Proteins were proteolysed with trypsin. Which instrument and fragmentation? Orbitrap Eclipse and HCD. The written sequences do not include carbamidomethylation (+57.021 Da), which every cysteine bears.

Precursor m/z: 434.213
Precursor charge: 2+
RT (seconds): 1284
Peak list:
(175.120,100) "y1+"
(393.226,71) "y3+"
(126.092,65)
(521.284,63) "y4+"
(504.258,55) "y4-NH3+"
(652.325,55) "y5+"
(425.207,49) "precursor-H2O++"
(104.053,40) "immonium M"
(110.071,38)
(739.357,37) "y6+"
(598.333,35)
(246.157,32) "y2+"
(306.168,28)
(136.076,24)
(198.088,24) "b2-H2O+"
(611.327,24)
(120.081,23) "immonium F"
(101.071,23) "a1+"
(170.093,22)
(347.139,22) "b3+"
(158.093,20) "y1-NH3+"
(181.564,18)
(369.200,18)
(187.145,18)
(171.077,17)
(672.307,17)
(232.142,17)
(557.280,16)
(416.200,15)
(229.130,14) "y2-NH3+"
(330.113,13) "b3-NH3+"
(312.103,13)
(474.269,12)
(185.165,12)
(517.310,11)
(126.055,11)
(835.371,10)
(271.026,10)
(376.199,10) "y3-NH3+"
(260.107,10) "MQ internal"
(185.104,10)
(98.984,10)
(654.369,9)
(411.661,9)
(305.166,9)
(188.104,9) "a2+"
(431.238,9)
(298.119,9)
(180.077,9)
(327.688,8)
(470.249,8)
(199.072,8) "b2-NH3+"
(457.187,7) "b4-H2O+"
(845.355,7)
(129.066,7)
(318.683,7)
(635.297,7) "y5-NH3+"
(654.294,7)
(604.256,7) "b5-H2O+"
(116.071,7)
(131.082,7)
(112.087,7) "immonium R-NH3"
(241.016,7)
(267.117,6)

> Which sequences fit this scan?
QSMQFAR
Confidence: secure, 99%

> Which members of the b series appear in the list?
b3.

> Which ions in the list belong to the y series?
y1, y2, y3, y4, y5 and y6.

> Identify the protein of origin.
Ubiquitin domain-containing protein DSK2 (DSK2, P48510), residues 212 to 218.